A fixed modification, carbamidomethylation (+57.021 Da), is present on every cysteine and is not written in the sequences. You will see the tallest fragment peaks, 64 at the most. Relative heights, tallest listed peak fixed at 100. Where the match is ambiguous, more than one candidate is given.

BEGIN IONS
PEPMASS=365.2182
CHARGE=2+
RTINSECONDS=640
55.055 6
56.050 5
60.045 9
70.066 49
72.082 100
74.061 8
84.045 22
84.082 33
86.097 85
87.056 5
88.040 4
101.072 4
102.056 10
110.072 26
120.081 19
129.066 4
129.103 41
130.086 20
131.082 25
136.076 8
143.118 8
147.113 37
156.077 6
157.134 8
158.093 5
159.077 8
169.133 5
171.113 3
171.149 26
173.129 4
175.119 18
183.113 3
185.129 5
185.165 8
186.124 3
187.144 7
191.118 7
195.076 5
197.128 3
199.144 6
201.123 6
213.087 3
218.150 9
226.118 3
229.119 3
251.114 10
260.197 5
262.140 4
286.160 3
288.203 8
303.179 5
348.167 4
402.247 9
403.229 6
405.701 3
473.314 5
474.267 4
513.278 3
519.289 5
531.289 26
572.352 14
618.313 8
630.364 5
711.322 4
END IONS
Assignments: 175.119 = y1+; 303.179 = y3+; 402.247 = y4+; 531.289 = y5+; 630.364 = y6+; 199.144 = b2+; 158.093 = y1-NH3+; 513.278 = y5-H2O+; 171.149 = a2+; 72.082 = immonium V; 84.045 = immonium E-H2O; 102.056 = immonium E
Possible peptides:
- VVEVGAR (0.99)
Modified residues: none
Theoretical neutral mass: 728.4181 Da
Error: +5.1 ppm
Backbone bonds with an ion: 5 of 6
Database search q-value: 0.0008
Measured neutral mass: 728.422 Da
Residues the ladder does not order: G5-A6

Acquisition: The peptides result from digestion with trypsin. Fragmentation method: HCD.